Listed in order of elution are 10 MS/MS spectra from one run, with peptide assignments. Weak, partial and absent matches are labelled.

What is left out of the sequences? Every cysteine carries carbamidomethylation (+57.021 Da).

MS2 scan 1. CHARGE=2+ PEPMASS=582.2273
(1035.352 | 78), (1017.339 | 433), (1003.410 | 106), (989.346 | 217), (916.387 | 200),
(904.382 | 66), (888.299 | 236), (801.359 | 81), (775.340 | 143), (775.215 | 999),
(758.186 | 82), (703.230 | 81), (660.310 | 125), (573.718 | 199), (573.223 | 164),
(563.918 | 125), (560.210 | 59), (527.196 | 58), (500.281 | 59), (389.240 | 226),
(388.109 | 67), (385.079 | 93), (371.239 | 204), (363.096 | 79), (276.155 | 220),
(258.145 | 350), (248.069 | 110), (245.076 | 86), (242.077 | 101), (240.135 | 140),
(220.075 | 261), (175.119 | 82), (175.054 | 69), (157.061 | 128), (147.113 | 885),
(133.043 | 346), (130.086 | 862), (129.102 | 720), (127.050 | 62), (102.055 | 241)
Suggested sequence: CSDSTSDLEK + a sodium ion in place of a proton (+21.982 Da) (site open) - 90%
Peak assignments:
mz,ion
102.055,E immonium
129.102,y1-H2O
130.086,y1-NH3
133.043,a1
147.113,y1
220.075,a2
248.069,b2
258.145,y2-H2O
276.155,y2
385.079,b3
389.240,y3
573.223,precursor-H2O++
573.718,precursor-NH3++
775.215,b7
888.299,b8
916.387,y8
989.346,a9
1003.410,y9
1017.339,b9

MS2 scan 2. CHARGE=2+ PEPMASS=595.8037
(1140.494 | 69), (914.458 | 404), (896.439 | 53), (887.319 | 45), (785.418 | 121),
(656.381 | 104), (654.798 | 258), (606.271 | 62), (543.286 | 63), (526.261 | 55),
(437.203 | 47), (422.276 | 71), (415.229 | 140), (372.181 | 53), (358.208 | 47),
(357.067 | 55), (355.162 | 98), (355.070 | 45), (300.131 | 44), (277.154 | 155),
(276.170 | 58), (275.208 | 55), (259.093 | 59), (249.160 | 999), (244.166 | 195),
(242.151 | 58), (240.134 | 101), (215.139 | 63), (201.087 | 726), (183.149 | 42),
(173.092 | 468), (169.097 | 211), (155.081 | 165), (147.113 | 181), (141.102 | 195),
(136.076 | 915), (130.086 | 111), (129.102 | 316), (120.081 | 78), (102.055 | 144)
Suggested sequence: YIEELQGNPK - 99%
Intensity explained: 57% | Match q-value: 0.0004
Peak assignments:
mz,ion
102.055,E immonium
129.102,y1-H2O
130.086,y1-NH3
136.076,Y immonium
147.113,y1
242.151,internal LQ
244.166,y2
249.160,a2
259.093,internal EE
277.154,b2
300.131,internal QGN
358.208,y3
415.229,y4
526.261,y5-NH3
543.286,y5
785.418,y7
896.439,y8-H2O
914.458,y8

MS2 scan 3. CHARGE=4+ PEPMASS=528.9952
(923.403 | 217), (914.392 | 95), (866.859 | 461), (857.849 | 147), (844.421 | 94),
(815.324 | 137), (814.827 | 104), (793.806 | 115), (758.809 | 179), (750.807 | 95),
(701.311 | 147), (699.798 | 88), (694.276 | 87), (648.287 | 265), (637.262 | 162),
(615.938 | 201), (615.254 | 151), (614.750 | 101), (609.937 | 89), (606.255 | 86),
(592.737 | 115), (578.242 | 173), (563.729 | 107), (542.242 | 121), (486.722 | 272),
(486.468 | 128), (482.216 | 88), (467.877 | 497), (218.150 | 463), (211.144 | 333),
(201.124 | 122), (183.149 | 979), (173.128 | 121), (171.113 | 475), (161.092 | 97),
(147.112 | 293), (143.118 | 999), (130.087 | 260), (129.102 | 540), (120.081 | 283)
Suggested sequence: VAPLSEDFKGQMGPAAEEAK with a calcium ion in place of two protons (+37.947 Da); the site is not settled - 40%; or something unlisted - 60%
Peak assignments:
mz,ion
120.081,F immonium
129.102,y1-H2O
130.087,y1-NH3
143.118,a2
147.112,y1
171.113,b2
183.149,internal PL-CO
201.124,y2-NH3
211.144,internal PL
218.150,y2
467.877,y13+++
486.468,y18++++
486.722,y18++++ 13C
542.242,internal PLSED
563.729,y11++
578.242,y16+++
615.938,y17+++
648.287,y18+++
701.311,y13++
814.827,y15-NH3++
815.324,y15-NH3++ 13C
857.849,y16-H2O++
866.859,y16++
914.392,y17-H2O++
923.403,y17++

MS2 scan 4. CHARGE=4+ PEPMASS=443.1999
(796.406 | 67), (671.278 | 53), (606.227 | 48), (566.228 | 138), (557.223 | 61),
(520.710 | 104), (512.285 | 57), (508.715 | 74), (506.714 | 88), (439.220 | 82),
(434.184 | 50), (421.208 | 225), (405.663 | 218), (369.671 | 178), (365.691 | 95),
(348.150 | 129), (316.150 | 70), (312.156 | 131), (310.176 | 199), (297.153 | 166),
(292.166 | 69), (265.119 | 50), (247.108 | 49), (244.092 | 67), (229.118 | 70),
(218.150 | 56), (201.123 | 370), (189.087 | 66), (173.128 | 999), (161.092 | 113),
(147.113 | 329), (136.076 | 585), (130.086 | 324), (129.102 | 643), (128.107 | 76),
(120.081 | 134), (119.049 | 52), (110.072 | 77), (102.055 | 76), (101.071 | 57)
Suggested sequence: SIDLLDDTEYKEYK and a calcium ion in place of two protons (+37.947 Da), position not fixed by the fragments - 90%
Peak assignments:
mz,ion
102.055,E immonium
129.102,y1-H2O
130.086,y1-NH3
136.076,Y immonium
147.113,y1
173.128,a2
201.123,b2
229.118,internal ID
292.166,y2-H2O
310.176,y2
316.150,b3
365.691,y5++
421.208,y3-H2O
439.220,y3
606.227,y9-NH3++
671.278,y10++

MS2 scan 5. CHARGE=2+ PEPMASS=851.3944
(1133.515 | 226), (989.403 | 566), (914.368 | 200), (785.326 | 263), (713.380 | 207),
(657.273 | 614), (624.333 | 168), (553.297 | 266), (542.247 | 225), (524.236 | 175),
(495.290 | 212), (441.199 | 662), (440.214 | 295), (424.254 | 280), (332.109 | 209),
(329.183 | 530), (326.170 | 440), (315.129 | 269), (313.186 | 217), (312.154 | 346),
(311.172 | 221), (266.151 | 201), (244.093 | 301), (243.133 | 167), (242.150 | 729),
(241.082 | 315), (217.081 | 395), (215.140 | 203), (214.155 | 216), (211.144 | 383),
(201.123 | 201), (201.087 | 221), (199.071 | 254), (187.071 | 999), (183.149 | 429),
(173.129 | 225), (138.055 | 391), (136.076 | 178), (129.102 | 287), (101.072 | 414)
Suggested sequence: ESLQLAAPIDDTDQEG - 60%; or something unlisted - 40%
Peak assignments:
mz,ion
101.072,Q immonium
187.071,y2-H2O
199.071,b2-H2O
217.081,b2
311.172,internal SLQ-H2O
312.154,b3-H2O
313.186,internal QLA
315.129,y3-H2O
326.170,internal PID
329.183,internal SLQ
332.109,internal DDT
440.214,b4-H2O
441.199,b4-NH3
542.247,internal PIDDT
553.297,b5-H2O
624.333,b6-H2O
657.273,internal PIDDTD
713.380,b7
989.403,y9

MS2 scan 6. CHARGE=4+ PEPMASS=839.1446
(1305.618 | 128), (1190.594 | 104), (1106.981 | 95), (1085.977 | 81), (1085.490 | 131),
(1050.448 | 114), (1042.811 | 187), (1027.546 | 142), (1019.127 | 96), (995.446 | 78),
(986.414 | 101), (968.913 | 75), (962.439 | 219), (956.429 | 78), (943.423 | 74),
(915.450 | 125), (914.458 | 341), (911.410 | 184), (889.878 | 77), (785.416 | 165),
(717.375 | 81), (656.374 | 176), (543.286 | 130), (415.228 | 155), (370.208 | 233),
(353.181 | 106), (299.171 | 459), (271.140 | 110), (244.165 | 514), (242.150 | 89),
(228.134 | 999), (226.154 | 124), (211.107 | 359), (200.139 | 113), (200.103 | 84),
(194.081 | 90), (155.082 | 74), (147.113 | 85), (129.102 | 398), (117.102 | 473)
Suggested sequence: VQAAVGPMTESLGEGQGQAAKDYIEELQGNPK + a calcium ion in place of two protons (+37.947 Da) (site open) - 90%
Source protein: Apolipoprotein A-II (apoa2, A0A1S3N7Q2) | Organism: Salmo salar
Peak assignments:
mz,ion
129.102,y1-H2O
147.113,y1
155.082,internal GP
200.103,internal QA
200.139,a2
211.107,b2-NH3
226.154,y2-H2O
228.134,b2
242.150,internal LQ
244.165,y2
271.140,internal QAA
299.171,b3
353.181,b4-NH3
370.208,b4
415.228,y4
543.286,y5
656.374,y6
717.375,y12++
785.416,y7
914.458,y8
943.423,y26+++
962.439,y27+++
995.446,y28+++
1019.127,y29+++
1027.546,y9
1042.811,y30+++
1085.490,y31+++
1190.594,y10
1305.618,y11

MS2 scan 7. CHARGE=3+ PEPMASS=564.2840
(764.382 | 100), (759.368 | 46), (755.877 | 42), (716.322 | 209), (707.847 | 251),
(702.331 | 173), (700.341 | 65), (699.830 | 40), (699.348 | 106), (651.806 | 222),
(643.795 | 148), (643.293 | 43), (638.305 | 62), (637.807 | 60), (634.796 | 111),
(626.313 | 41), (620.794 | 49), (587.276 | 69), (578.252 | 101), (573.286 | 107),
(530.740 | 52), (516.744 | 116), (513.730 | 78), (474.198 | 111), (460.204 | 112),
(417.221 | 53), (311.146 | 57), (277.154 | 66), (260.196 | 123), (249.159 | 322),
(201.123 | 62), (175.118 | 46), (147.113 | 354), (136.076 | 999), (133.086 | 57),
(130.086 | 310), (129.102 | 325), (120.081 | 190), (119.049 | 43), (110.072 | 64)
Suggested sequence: YLYLQNNLIEEIK with a calcium ion in place of two protons (+37.947 Da); the site is not settled - 40%; or something unlisted - 60%
Peak assignments:
mz,ion
129.102,y1-H2O
130.086,y1-NH3
136.076,Y immonium
147.113,y1
249.159,a2
260.196,y2
277.154,b2
626.313,y10++
707.847,y11++
755.877,y12-NH3++
764.382,y12++

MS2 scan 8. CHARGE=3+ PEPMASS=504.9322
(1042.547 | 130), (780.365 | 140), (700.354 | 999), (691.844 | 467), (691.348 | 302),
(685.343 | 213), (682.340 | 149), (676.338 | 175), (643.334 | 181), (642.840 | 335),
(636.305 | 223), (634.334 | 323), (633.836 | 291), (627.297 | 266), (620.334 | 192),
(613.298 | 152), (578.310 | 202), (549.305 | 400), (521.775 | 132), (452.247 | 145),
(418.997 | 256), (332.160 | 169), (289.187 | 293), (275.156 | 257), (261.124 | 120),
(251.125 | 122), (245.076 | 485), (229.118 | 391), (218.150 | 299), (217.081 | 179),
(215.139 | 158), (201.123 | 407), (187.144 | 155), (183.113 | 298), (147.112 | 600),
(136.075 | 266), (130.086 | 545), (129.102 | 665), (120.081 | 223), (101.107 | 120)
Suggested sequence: unassigned

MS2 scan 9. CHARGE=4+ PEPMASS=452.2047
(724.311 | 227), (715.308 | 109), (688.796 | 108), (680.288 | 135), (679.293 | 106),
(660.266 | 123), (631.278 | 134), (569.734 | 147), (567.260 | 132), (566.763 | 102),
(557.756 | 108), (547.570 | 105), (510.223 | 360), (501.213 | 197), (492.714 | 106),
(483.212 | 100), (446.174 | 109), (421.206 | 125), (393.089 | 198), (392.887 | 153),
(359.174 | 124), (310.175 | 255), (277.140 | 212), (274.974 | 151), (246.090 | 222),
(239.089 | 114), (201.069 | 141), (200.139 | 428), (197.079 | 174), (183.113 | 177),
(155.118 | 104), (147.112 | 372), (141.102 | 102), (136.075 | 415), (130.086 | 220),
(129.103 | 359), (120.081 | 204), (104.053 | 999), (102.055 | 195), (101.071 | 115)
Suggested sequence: unassigned

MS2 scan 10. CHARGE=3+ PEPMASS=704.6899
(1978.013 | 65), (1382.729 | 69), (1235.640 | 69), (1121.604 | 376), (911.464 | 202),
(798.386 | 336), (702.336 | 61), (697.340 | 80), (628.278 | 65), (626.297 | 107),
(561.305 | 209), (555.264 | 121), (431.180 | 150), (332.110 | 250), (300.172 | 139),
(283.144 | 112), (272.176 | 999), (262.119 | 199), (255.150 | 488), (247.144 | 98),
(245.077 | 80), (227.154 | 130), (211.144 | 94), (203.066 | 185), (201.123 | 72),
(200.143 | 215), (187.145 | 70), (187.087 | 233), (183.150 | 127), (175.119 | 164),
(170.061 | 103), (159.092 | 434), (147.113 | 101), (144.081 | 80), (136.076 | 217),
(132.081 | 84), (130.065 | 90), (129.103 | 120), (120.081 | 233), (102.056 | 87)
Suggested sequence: WISDEVFNPLITAAHQDR - 99%
Intensity explained: 69% | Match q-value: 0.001 | Source protein: Cholesteryl ester transfer protein (LOC106560849, A0A1S3KM58) | Organism: Salmo salar
Peak assignments:
mz,ion
102.056,E immonium
120.081,F immonium
159.092,W immonium
175.119,y1
183.150,internal PL-CO
201.123,internal IS
203.066,internal SD
211.144,internal PL
245.077,internal DE
247.144,internal VF
262.119,internal FN
272.176,a2
300.172,b2
332.110,internal SDE
431.180,internal SDEV
555.264,y4
561.305,y10++
626.297,y5
697.340,y6
798.386,y7
911.464,y8
1121.604,y10
1235.640,y11
1382.729,y12

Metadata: Taxonomy: Salmo salar. Conditions of this sample: material: blood serum. The peptides result from digestion with trypsin. Instrument = Q Exactive; fragmentation = HCD.